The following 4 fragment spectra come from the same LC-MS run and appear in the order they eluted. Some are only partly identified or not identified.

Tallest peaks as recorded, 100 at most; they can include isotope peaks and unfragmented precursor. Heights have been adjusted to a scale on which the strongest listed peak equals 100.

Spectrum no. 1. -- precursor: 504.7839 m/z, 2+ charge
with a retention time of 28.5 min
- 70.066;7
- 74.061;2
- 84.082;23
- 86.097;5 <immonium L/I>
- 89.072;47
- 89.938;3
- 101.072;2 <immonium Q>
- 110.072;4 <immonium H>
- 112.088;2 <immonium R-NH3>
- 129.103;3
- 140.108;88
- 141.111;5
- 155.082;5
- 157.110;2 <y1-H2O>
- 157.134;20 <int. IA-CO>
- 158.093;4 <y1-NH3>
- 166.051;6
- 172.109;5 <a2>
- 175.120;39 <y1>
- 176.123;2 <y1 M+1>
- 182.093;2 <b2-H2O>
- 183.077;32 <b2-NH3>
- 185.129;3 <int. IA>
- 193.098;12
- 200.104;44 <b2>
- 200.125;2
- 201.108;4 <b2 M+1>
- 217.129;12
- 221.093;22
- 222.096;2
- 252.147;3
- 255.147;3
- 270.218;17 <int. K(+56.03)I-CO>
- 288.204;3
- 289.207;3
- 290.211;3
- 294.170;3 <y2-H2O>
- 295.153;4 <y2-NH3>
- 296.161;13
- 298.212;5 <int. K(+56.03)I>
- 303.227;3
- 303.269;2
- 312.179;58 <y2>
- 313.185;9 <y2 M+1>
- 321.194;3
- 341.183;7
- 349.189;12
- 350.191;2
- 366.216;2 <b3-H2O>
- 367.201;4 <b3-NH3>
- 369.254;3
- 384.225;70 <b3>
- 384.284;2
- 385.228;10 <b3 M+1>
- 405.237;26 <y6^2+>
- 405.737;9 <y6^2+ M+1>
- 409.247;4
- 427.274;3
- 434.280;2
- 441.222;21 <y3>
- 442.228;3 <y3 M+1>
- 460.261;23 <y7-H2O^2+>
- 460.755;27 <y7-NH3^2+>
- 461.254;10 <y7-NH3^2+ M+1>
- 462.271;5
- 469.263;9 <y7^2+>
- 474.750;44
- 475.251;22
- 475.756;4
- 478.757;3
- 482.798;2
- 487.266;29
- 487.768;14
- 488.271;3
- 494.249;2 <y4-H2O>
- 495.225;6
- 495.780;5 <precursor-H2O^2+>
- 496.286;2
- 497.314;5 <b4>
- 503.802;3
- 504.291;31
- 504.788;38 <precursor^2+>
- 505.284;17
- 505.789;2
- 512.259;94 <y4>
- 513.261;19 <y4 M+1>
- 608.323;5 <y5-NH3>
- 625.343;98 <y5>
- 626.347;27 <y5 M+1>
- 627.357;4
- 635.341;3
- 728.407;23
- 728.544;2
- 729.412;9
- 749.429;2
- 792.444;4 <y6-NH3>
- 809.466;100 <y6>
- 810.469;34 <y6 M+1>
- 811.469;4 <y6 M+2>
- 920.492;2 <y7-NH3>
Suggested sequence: AQK(+56.03)IAEHR
Confidence: very likely
Formula: C43H73N15O13
Monoisotopic mass: 1007.5512 Da
Share of listed intensity explained: 63%

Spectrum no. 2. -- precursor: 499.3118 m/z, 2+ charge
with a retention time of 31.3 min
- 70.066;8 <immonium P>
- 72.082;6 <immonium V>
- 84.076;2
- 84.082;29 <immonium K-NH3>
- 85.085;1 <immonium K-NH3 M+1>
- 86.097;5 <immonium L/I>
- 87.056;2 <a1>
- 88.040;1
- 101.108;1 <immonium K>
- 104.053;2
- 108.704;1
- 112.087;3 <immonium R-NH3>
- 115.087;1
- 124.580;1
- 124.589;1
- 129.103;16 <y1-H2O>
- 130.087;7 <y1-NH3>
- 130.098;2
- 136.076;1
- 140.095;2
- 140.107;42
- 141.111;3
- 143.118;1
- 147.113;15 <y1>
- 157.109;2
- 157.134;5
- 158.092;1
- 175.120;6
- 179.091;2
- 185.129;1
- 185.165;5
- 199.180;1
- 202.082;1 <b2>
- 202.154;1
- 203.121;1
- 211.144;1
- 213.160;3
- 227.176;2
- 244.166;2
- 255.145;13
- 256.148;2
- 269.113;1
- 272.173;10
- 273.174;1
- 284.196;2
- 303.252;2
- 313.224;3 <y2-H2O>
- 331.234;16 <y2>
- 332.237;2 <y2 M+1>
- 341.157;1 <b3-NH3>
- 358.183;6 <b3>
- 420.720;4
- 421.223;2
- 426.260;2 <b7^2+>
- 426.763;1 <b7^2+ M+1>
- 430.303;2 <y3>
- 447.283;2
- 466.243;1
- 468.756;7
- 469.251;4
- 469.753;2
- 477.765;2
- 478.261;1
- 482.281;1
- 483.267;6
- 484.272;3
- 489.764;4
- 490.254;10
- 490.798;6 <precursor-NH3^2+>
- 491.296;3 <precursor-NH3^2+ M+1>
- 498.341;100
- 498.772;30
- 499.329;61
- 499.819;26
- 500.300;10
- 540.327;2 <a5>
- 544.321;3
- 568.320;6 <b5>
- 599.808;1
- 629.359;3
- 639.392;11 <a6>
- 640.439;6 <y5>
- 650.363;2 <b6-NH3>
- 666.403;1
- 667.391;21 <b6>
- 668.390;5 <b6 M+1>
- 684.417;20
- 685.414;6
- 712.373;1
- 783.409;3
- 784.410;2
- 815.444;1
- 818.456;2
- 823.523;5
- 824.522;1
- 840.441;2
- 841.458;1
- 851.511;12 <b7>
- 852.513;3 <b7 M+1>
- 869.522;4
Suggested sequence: NSRPLVK(+56.03)K
Confidence: very likely
Formula: C44H80N14O12
Monoisotopic mass: 996.6080 Da
Share of listed intensity explained: 31%

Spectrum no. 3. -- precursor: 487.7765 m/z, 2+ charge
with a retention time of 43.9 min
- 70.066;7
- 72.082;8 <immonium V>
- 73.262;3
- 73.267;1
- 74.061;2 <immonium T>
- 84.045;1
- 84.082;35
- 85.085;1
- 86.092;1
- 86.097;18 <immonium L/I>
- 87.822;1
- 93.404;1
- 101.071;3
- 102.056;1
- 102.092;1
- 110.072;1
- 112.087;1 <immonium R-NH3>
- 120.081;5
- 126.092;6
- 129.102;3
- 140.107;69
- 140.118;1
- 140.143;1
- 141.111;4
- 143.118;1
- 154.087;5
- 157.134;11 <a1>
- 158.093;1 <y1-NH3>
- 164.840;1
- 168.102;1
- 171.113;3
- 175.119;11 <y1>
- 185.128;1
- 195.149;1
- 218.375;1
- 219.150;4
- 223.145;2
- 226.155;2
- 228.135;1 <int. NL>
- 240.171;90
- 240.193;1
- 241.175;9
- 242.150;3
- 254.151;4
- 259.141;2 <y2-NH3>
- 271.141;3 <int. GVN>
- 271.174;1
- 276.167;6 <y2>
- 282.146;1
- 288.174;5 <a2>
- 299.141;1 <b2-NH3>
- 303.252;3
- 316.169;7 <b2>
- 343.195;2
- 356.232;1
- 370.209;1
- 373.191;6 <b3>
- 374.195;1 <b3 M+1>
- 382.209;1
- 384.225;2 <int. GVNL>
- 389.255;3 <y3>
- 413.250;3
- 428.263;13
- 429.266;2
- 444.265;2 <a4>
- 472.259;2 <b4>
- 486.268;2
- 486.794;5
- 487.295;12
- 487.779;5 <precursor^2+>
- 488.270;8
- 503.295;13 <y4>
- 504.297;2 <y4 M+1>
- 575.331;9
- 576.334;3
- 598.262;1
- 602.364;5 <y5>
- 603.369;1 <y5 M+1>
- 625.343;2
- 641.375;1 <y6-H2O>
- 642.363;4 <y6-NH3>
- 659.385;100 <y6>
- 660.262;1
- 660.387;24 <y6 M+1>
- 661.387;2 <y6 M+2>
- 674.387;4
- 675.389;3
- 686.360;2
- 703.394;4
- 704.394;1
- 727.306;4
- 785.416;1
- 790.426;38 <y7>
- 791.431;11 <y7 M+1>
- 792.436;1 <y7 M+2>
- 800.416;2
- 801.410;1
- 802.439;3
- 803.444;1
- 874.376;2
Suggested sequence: K(+56.03)MGVNLTR
Confidence: likely
Alternative assignments: (+56.03)-KMGVNLTR (long shot)
The peaks do not settle the modification site.

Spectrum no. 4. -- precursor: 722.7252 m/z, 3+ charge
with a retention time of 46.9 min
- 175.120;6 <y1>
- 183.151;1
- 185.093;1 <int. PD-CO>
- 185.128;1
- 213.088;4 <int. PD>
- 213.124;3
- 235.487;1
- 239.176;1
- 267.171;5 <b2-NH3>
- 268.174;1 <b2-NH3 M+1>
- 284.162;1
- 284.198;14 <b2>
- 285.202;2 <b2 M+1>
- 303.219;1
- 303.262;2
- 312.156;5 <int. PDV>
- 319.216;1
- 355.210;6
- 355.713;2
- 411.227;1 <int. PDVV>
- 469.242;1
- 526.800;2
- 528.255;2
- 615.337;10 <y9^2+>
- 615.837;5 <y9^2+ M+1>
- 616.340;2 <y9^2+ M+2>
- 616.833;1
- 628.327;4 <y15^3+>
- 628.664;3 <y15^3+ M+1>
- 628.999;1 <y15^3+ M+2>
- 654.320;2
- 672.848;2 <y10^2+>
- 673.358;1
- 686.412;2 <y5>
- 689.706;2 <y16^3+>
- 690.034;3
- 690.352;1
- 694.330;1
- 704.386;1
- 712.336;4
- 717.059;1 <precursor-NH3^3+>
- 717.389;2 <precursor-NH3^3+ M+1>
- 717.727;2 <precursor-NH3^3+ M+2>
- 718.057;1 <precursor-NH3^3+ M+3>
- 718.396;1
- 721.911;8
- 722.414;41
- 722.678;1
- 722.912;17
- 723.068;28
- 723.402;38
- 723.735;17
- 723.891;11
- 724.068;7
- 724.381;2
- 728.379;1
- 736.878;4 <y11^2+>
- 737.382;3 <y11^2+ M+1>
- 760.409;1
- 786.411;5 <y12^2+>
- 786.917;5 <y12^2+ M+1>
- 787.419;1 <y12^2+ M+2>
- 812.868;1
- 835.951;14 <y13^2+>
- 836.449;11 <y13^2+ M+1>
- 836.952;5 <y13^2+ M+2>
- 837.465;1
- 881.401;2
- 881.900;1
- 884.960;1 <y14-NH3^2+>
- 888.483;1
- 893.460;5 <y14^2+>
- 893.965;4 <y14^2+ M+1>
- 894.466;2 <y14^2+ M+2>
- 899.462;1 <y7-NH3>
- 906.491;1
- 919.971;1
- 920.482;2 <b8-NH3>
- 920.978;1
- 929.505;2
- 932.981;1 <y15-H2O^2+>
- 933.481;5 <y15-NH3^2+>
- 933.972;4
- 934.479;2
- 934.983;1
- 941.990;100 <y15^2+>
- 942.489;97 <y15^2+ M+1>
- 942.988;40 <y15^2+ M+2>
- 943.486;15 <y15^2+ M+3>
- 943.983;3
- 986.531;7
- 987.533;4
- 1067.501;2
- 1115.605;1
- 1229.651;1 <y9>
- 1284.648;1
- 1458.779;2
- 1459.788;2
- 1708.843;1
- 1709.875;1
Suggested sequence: VK(+56.03)PDVVQDK(+56.03)ETERNLQR
Confidence: very likely
Formula: C92H156N28O32
Monoisotopic mass: 2165.1440 Da
Share of listed intensity explained: 61%

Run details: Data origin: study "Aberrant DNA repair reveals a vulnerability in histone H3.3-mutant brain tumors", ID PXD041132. The biological material was derived from Homo sapiens. Sample conditions: strain: U2OS; material: cells (histone gel bands from total extract). Peptides were generated by digestion with trypsin. Tandem mass spectra were obtained on Q Exactive HF by means of HCD fragmentation.